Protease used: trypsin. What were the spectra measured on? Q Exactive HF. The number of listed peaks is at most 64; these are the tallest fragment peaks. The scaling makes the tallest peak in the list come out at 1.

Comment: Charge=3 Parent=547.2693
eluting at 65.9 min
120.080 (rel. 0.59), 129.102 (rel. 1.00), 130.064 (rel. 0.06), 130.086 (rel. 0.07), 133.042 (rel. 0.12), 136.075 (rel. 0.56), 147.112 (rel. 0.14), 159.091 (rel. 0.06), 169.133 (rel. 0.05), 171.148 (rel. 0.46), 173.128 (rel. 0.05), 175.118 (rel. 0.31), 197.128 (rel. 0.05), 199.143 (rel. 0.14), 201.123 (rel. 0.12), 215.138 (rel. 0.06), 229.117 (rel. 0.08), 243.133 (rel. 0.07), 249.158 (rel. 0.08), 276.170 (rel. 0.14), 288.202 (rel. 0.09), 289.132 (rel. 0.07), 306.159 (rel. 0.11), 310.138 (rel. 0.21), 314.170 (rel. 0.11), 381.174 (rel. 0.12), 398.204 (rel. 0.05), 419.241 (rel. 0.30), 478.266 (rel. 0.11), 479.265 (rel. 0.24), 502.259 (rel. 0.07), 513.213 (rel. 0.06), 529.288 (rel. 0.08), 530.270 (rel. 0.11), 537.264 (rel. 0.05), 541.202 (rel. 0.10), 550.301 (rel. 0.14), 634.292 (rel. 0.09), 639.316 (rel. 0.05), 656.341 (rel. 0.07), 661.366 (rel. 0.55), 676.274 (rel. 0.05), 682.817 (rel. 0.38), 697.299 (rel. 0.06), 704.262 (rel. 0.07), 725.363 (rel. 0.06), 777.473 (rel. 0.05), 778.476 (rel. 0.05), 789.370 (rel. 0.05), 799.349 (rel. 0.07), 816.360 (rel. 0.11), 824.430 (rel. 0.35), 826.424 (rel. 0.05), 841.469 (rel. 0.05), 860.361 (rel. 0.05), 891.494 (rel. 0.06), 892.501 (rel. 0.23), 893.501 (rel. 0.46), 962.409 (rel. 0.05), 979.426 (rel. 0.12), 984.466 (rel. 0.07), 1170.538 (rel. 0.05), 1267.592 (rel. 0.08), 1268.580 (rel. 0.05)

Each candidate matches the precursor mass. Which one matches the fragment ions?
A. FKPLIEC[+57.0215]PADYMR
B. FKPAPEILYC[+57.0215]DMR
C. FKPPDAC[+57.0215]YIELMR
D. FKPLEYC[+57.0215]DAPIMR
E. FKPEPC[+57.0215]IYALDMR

The answer is FKPPDAC[+57.0215]YIELMR, option C.

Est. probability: 99%
Fragment matches:
120.080 → immonium F
136.075 → immonium Y
661.366 → y5
682.817 → y11++
824.430 → y6
175.118 → y1
419.241 → y3
310.138 → int(PPD)
276.170 → b2
133.042 → immonium C(cam)
381.174 → int(PPDA)
979.426 → b8
306.159 → y2
530.270 → y4-H2O
816.360 → b7
541.202 → int(PPDAC[+57.0215])
634.292 → y10++
1267.592 → y10
799.349 → b7-NH3
984.466 → y7
243.133 → int(IE)
289.132 → y2-NH3
656.341 → b6
215.138 → int(IE-CO)
962.409 → b8-NH3
1170.538 → y9
639.316 → b6-NH3